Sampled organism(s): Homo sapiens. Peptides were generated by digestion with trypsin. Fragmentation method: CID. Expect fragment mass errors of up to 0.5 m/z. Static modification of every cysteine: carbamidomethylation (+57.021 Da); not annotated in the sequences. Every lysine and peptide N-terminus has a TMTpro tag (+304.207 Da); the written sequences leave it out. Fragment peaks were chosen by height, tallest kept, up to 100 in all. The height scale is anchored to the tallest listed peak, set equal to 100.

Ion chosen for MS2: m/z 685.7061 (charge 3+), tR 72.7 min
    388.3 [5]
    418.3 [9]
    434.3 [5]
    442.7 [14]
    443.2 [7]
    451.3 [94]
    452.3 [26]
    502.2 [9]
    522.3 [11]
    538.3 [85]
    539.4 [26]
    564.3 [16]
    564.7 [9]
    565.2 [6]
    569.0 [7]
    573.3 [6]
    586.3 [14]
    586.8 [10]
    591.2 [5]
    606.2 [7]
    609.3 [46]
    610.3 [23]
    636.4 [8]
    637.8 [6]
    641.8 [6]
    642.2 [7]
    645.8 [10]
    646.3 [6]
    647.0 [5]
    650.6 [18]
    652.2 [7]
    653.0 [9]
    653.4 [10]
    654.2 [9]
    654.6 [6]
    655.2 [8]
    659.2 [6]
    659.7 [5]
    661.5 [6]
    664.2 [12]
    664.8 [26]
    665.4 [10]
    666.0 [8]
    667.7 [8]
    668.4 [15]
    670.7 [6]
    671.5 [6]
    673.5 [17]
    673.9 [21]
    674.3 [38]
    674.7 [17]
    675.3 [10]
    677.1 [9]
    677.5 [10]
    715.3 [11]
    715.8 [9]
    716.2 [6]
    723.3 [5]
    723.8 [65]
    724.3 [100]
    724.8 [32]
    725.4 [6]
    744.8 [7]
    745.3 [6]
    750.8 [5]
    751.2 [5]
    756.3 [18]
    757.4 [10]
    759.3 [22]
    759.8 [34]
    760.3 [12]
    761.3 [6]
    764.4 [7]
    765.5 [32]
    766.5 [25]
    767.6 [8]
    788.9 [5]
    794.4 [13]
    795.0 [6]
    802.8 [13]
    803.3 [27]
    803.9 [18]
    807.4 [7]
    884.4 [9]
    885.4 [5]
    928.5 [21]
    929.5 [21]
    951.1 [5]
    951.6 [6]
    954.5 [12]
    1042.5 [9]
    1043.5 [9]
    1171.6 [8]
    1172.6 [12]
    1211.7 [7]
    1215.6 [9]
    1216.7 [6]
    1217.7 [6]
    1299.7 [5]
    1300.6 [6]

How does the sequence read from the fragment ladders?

The neutral mass is 2054.096 Da for the 3+ precursor at m/z 685.7061.

Reading the y ions from the C-terminus, with water plus a proton (19.018) as the start:
y1 451.3: +432.3 = K(+304.21)
y2 538.3: +87.0 = S
y3 609.3: +71.0 = A
y4 756.3: +147.0 = tentatively F, or M(+15.99)
y5 884.4: +128.1 = Q
MH+ exceeds the last y ion by 1170.7, corresponding to a gap, not read here

b series | from N-terminus | start H+ (1.007):
b ion 765.5: +764.5 = a gap, not read here
b ion 928.5: +163.0 = Y
b ion 1042.5: +114.0 = N
b ion 1171.6: +129.1 = E
b ion 1299.7: +128.1 = Q

Result: {764.5}YNEQ{147.0}ASK, incomplete where a mass is shown.

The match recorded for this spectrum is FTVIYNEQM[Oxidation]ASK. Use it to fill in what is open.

Gap 764.5 -> [TMTpro]-FTVI (764.476)
Gap 147.0 -> M[Oxidation] (147.035)
The peptide's calculated mass is 2054.100 Da.

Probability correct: 99%
Annotated peaks:
y1 451.3
y2 538.3
y3 609.3
y4 756.3
y5 884.4
y5++ 442.7
y7++ 564.3
y8++ 645.8
b4 765.5
b5 928.5
b6 1042.5
b7 1171.6
b7++ 586.3
b8 1299.7
b8++ 650.6
b9++ 724.3
b10++ 759.8
y1-NH3 434.3
b11++ or y11++ 802.8
y2 M+1 539.4
y3 M+1 610.3
y4 M+1 757.4
y5 M+1 885.4